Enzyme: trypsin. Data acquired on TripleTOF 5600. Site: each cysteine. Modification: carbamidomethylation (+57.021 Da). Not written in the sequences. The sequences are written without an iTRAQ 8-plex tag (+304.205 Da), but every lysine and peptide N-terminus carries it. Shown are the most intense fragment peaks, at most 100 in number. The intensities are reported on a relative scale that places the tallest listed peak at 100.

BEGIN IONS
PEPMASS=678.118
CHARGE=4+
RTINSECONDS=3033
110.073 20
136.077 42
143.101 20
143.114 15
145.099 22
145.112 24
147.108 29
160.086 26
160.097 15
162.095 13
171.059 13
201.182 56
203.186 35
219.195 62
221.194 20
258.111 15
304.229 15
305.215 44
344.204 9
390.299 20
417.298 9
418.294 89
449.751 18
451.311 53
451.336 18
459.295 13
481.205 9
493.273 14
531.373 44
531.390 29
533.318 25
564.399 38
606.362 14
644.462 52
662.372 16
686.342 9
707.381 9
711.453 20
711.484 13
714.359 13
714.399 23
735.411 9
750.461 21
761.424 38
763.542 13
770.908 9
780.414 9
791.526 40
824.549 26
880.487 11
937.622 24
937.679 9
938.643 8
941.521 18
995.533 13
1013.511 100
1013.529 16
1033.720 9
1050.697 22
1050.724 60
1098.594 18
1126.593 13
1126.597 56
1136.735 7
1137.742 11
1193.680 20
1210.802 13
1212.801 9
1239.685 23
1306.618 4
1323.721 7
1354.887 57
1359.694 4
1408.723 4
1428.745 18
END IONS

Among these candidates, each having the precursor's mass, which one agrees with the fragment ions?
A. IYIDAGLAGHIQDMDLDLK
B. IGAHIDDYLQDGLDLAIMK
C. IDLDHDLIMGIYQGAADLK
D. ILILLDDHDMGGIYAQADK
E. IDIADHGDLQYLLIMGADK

Selected: C, IDLDHDLIMGIYQGAADLK.

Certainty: 99%
Explained peaks: 451.311: y1; 564.399: y2; 750.461: y4; 418.294: b1; 533.318: b2; 761.424: b4; 449.751: b5++; 1013.529: b6; 1126.597: b7; 1239.685: b8; 770.908: b11++; 880.487: b5-H2O; 390.299: a1; 110.073: imm H; 136.077: imm Y